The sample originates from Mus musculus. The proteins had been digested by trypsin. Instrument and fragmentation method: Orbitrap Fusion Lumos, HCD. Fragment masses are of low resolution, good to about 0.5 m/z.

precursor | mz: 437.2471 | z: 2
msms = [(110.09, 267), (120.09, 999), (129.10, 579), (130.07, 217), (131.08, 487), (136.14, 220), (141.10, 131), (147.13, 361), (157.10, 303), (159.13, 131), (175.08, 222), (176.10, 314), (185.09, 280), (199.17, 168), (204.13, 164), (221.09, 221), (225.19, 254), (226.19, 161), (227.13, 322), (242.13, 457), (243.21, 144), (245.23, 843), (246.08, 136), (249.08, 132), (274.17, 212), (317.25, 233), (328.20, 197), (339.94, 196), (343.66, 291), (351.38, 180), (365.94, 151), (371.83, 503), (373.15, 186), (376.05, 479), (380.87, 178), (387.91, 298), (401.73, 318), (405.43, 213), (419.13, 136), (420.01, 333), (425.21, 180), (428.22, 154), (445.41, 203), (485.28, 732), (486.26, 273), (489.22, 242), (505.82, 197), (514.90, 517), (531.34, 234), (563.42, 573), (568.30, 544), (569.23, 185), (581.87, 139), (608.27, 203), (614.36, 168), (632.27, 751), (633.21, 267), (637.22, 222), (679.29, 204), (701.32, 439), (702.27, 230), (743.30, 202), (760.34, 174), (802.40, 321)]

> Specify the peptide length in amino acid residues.
The peptide has 8 residues.

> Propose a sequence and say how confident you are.
LQM[Oxidation]PAGLK, 99%

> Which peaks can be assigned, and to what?
y1 = 147.13, y3 = 317.25, y5 = 485.28, y6 = 632.27, y7 = 760.34, y7(2+) = 380.87, b2 = 242.13, y1-H2O = 129.10, b2-NH3 = 225.19, b6 or y6-H2O = 614.36, p-H2O(2+) = 428.22, y6 M+1 = 633.21

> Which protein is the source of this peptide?
SPOC domain-containing protein 1 (Spocd1, B1ASB6), residues 672 to 679.